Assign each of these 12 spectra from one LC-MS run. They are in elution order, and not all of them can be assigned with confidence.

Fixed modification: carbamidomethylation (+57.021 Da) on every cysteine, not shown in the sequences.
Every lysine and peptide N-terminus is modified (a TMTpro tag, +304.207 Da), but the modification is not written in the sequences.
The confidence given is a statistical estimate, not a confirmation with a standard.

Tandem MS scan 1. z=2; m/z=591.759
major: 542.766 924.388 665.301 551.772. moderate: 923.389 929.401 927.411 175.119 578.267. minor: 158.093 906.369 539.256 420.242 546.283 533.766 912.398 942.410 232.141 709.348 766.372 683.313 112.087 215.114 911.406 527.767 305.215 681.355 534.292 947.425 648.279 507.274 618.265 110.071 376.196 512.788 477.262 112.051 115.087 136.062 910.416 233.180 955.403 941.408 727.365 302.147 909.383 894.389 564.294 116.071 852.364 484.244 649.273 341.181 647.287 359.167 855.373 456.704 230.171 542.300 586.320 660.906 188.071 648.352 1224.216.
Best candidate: DGS[Phospho]YGSGR, probability 99%
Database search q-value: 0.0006; Neutral mass: 1181.503 Da
Interpreted peaks: 175.12 = y1, 232.14 = y2, 376.20 = y4, 539.26 = y5, 420.24 = b1, 477.26 = b2, 158.09 = y1-NH3, 215.11 = y2-NH3, 302.15 = y3-NH3, 359.17 = y4-NH3, 665.30 = y7-H3PO4, 546.28 = b3-H3PO4, 709.35 = b4-H3PO4, 766.37 = b5-H3PO4, 910.42 = b7-H3PO4, 542.77 = parent-H3PO4++, 112.09 = imm R-NH3, 305.22 = tag ion

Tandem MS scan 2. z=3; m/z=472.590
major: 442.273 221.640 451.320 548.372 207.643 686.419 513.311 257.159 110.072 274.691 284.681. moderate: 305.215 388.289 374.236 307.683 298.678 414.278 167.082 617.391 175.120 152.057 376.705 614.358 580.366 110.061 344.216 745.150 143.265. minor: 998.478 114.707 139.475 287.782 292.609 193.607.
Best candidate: HATSS[Phospho]PK, probability 85% / HATS[Phospho]SPK, probability 10%
These differ only in where the modification sits.
Neutral mass: 1414.748 Da
Interpreted peaks (first sequence): 451.32 = y1, 548.37 = y2, 274.69 = y2++, 442.27 = b1, 221.64 = b1++, 513.31 = b2, 257.16 = b2++, 614.36 = b3, 307.68 = b3++, 617.39 = y3-H3PO4, 298.68 = b3-H2O++, 414.28 = a1, 110.07 = imm H, 305.22 = tag ion

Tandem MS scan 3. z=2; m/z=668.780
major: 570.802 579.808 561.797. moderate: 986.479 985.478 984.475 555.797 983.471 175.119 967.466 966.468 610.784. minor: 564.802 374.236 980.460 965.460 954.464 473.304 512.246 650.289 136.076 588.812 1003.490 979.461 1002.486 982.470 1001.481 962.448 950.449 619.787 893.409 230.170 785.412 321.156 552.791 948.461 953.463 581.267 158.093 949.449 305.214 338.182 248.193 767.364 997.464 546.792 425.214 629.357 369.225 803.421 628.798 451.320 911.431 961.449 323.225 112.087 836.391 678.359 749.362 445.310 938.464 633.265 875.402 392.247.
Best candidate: S[Phospho]VSS[Phospho]SSYR, probability 70% / SVS[Phospho]S[Phospho]SSYR, probability 10% / S[Phospho]VS[Phospho]SSSYR, probability 5% / anything else, probability 15%
These differ only in where the modification sits.
Neutral mass: 1335.545 Da
Interpreted peaks (first sequence): 175.12 = y1, 338.18 = y2, 425.21 = y3, 512.25 = y4, 158.09 = y1-NH3, 321.16 = y2-NH3, 581.27 = y5-H3PO4, 767.36 = y7-H3PO4, 473.30 = b2-H3PO4, 619.79 = parent-H3PO4++, 112.09 = imm R-NH3, 136.08 = imm Y, 305.21 = tag ion

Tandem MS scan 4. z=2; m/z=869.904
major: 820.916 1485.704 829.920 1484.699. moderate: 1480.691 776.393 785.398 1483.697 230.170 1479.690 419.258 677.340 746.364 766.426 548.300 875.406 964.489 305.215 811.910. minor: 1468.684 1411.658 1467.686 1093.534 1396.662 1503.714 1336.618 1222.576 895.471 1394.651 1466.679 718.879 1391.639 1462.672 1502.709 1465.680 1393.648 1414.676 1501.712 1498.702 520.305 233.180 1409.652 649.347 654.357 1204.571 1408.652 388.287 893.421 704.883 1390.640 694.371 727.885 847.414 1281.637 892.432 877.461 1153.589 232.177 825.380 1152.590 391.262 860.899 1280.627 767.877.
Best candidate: NEES[Phospho]EKEDA, probability 99%
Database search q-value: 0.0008; Neutral mass: 1737.793 Da
Interpreted peaks: 766.43 = y4, 895.47 = y5, 419.26 = b1, 548.30 = b2, 677.34 = b3, 767.88 = b7++, 825.38 = b8++, 877.46 = y5-H2O, 964.49 = y6-H3PO4, 1093.53 = y7-H3PO4, 1222.58 = y8-H3PO4, 746.36 = b4-H3PO4, 875.41 = b5-H3PO4, 654.36 = b6-H3PO4++, 718.88 = b7-H3PO4++, 776.39 = b8-H3PO4++, 391.26 = a1, 520.31 = a2, 649.35 = a3, 820.92 = parent-H3PO4++, 860.90 = parent-H2O++, 305.22 = tag ion

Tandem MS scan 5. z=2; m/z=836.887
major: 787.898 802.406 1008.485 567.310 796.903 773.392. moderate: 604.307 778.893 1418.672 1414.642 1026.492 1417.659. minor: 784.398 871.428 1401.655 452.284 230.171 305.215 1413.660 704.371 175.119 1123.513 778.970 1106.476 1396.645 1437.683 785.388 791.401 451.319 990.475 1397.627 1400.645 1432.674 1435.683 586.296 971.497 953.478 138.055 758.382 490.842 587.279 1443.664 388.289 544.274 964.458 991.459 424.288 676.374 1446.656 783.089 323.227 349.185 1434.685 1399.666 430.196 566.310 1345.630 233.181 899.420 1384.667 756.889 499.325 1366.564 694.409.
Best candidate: FDHS[Phospho]PTPSASSR, probability 95%
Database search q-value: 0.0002; Neutral mass: 1671.759 Da
Interpreted peaks: 175.12 = y1, 349.19 = y3, 604.31 = y6, 802.41 = y8, 1106.48 = y10, 452.28 = b1, 567.31 = b2, 704.37 = b3, 586.30 = y6-H2O, 587.28 = y6-NH3, 784.40 = y8-H2O, 785.39 = y8-NH3, 871.43 = y9-H3PO4, 1008.49 = y10-H3PO4, 1123.51 = y11-H3PO4, 773.39 = b4-H3PO4, 971.50 = b6-H3PO4, 424.29 = a1, 676.37 = a3, 787.90 = parent-H3PO4++, 430.20 = internal PSASS, 305.22 = tag ion

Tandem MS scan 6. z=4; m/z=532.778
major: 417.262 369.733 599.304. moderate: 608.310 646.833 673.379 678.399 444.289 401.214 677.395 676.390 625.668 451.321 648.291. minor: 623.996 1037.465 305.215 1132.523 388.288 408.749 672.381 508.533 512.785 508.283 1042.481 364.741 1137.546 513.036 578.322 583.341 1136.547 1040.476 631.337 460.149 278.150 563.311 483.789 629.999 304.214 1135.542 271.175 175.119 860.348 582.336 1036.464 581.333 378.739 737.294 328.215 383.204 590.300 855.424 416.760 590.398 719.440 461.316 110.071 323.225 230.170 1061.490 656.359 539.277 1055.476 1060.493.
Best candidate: RPPT[Phospho]PCSDPERK, probability 99%
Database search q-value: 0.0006; Neutral mass: 2127.083 Da
Interpreted peaks: 451.32 = y1, 304.21 = y2++, 417.26 = y4++, 646.83 = y8++, 461.32 = b1, 328.22 = b3++, 648.29 = b8++, 590.40 = y2-NH3, 719.44 = y3-NH3, 408.75 = y4-NH3++, 271.18 = b2-NH3++, 369.73 = b4-H3PO4++, 599.30 = b8-H3PO4++, 508.28 = parent-H3PO4++++, 383.20 = internal PER, 460.15 = internal PCSD, 305.22 = tag ion, 508.53 = parent-H3PO4++++ iso1

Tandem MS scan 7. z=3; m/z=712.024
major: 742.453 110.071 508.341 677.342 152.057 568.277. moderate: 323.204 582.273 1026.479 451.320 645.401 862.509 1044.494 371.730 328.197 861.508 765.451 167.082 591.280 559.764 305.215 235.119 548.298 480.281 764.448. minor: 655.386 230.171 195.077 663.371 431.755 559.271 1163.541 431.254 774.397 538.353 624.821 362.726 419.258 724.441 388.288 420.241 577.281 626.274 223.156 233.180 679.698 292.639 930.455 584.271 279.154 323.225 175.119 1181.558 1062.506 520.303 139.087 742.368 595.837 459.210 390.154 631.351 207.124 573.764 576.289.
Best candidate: NEEPSS[Phospho]NHIPHGK, probability 55% / NEEPS[Phospho]SNHIPHGK, probability 40%
These differ only in where the modification sits.
Neutral mass: 2133.050 Da
Interpreted peaks (first sequence): 451.32 = y1, 508.34 = y2, 645.40 = y3, 323.20 = y3++, 742.45 = y4, 371.73 = y4++, 419.26 = b1, 548.30 = b2, 677.34 = b3, 774.40 = b4, 724.44 = y4-H2O, 930.46 = b6-H3PO4, 1044.49 = b7-H3PO4, 1181.56 = b8-H3PO4, 591.28 = b8-H3PO4++, 520.30 = a2, 207.12 = internal PH-CO, 235.12 = internal PH, 110.07 = imm H, 305.22 = tag ion

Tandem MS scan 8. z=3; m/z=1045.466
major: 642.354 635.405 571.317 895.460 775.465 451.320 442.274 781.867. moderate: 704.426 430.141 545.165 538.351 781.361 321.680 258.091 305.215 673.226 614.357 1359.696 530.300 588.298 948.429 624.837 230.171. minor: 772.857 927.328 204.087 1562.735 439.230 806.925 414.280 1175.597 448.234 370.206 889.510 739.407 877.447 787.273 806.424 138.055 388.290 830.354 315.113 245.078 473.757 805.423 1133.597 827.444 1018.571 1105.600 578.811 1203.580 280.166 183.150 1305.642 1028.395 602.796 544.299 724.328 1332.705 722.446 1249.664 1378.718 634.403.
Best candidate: HEAPSS[Phospho]PISGQPCGDDQNAS[Phospho]PSK, probability 85% / HEAPS[Phospho]SPISGQPCGDDQNAS[Phospho]PSK, probability 15%
These differ only in where the modification sits.
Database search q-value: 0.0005; Neutral mass: 3133.376 Da
Interpreted peaks (first sequence): 451.32 = y1, 538.35 = y2, 635.41 = y3, 830.35 = y12++, 442.27 = b1, 571.32 = b2, 642.35 = b3, 321.68 = b3++, 739.41 = b4, 370.21 = b4++, 1203.58 = b8, 704.43 = y4-H3PO4, 775.47 = y5-H3PO4, 889.51 = y6-H3PO4, 781.36 = y12-H3PO4++, 895.46 = b6-H3PO4, 448.23 = b6-H3PO4++, 1105.60 = b8-H3PO4, 414.28 = a1, 614.36 = a3, 258.09 = internal PC, 315.11 = internal PCG, 430.14 = internal PCGD, 545.17 = internal PCGDD, 673.23 = internal PCGDDQ, 305.22 = tag ion, 781.87 = y12-H3PO4++ iso1

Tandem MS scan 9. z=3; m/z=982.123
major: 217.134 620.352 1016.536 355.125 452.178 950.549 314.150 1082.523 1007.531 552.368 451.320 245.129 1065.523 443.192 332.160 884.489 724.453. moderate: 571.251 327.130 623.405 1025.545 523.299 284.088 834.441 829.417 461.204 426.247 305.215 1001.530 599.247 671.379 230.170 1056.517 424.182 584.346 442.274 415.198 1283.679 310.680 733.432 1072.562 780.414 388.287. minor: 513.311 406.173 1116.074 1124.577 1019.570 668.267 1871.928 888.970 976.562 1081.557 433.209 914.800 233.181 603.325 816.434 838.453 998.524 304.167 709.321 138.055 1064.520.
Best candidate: HAASYS[Phospho]SDSENQGSYSGVIPPPPGR, probability 40% / HAASYSS[Phospho]DSENQGSYSGVIPPPPGR, probability 30% / HAASYSSDS[Phospho]ENQGSYSGVIPPPPGR, probability 15% / anything else, probability 15%
These differ only in where the modification sits.
Neutral mass: 2943.347 Da
Interpreted peaks (first sequence): 426.25 = y4, 523.30 = y5, 620.35 = y6, 310.68 = y6++, 733.43 = y7, 976.56 = y10, 1283.68 = y13, 442.27 = b1, 513.31 = b2, 584.35 = b3, 671.38 = b4, 834.44 = b5, 603.33 = y6-NH3, 816.43 = b5-H2O, 305.22 = tag ion

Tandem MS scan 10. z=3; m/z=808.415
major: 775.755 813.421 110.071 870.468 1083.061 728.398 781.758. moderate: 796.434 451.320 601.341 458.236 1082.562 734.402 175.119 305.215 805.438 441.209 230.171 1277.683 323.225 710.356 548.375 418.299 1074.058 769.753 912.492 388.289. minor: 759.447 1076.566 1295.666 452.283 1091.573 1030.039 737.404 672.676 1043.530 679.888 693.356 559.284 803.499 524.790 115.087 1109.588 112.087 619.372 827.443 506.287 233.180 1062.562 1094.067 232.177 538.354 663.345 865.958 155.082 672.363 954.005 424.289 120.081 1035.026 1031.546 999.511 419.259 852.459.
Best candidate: NSLDASRPAGLS[Phospho]PTLTPGER, probability 99%
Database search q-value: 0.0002; Neutral mass: 2422.223 Da
Interpreted peaks: 175.12 = y1, 458.24 = y4, 559.28 = y5, 672.36 = y6, 870.47 = y8, 419.26 = b1, 506.29 = b2, 619.37 = b3, 734.40 = b4, 805.44 = b5, 524.79 = b7++, 441.21 = y4-NH3, 852.46 = y8-H2O, 1109.59 = y11-H3PO4, 1277.68 = y13-H3PO4, 796.43 = y16-H3PO4++, 954.01 = y19-H3PO4++, 1031.55 = b7-NH3, 728.40 = b12-H3PO4++, 827.44 = b14-H3PO4++, 775.76 = parent-H3PO4+++, 155.08 = internal PG, 112.09 = imm R-NH3, 305.22 = tag ion

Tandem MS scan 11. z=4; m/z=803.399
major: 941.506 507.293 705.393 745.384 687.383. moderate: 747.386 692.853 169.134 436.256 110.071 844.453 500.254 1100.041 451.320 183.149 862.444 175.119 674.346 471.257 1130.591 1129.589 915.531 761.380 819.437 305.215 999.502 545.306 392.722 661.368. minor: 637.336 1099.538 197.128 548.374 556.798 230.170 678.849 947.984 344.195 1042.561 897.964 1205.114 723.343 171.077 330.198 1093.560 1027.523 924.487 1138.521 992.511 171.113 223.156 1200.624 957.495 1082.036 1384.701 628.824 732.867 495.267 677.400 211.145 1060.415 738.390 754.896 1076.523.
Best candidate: MAPTPIPTRS[Phospho]PSDSSTASTPVAEQIER, probability 65% / MAPTPIPTRSPS[Phospho]DSSTASTPVAEQIER, probability 15% / MAPTPIPT[Phospho]RSPSDSSTASTPVAEQIER, probability 10%
These differ only in where the modification sits.
Neutral mass: 3209.567 Da
Interpreted peaks (first sequence): 175.12 = y1, 545.31 = y4, 674.35 = y5, 745.38 = y6, 844.45 = y7, 941.51 = y8, 471.26 = y8++, 1042.56 = y9, 1129.59 = y10, 1200.62 = y11, 436.26 = b1, 507.29 = b2, 705.39 = b4, 915.53 = b6, 924.49 = y8-NH3, 1099.54 = y21-H3PO4++, 687.38 = b4-H2O, 819.44 = b13-H3PO4++, 992.51 = b17-H3PO4++, 677.40 = a4, 169.13 = internal PV-CO, 171.11 = internal VA, 183.15 = internal PI-CO, 197.13 = internal PV, 211.15 = internal PI, 305.22 = tag ion, 1100.04 = y21-H3PO4++ iso1, 1130.59 = y10 iso1

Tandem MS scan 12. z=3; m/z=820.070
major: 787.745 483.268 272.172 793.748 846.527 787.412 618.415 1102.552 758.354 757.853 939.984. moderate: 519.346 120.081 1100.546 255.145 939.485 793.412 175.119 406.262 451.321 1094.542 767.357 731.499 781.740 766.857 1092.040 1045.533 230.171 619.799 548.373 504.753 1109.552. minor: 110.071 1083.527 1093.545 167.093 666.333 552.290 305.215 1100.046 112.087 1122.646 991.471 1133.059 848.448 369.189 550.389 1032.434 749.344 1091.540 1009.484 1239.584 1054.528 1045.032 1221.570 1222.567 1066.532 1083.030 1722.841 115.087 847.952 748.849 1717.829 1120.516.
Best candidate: TLVLDFETEGERNS[Phospho]PNPR, probability 99%
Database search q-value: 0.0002; Neutral mass: 2457.188 Da
Interpreted peaks: 175.12 = y1, 272.17 = y2, 483.27 = y4, 406.26 = b1, 519.35 = b2, 618.42 = b3, 731.50 = b4, 846.53 = b5, 1122.65 = b7, 847.95 = b12++, 255.15 = y2-NH3, 369.19 = y3-NH3, 552.29 = y5-H3PO4, 666.33 = y6-H3PO4, 1032.43 = y8-NH3, 504.75 = y9-H3PO4++, 619.80 = y11-H3PO4++, 757.85 = y13-H3PO4++, 939.49 = b14-H3PO4++, 1045.03 = b16-H3PO4++, 787.41 = parent-H3PO4+++, 112.09 = imm R-NH3, 120.08 = imm F, 305.22 = tag ion, 758.35 = y13-H3PO4++ iso1, 787.75 = parent-H3PO4+++ iso1, 848.45 = b12++ iso1, 939.98 = b14-H3PO4++ iso1, 1045.53 = b16-H3PO4++ iso1

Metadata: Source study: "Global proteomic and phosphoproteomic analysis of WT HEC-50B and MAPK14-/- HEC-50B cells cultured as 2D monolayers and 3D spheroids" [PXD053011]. The origin of the sample is Homo sapiens. CSK lysis, reduction/alkylation, LysC/trypsin digestion, TMTpro 16plex labelling, pooling, high pH reversed-phase fractionation, Fe-NTA phosphopeptide enrichment; nanoLC on Aurora C18, 100 min gradient, Orbitrap Exploris 480 turboTMTpro, HCD. Sample conditions: strain: HEC-50B; material: cells; time: 12 days culture; extract: phosphopeptides (Fe-NTA enrichment); mixed conditions: wild type and MAPK14 knockout, 2D monolayer and 3D spheroid; fraction: 3. Cleaved with trypsin. Fragment spectra were generated by HCD and measured on Orbitrap Exploris 480.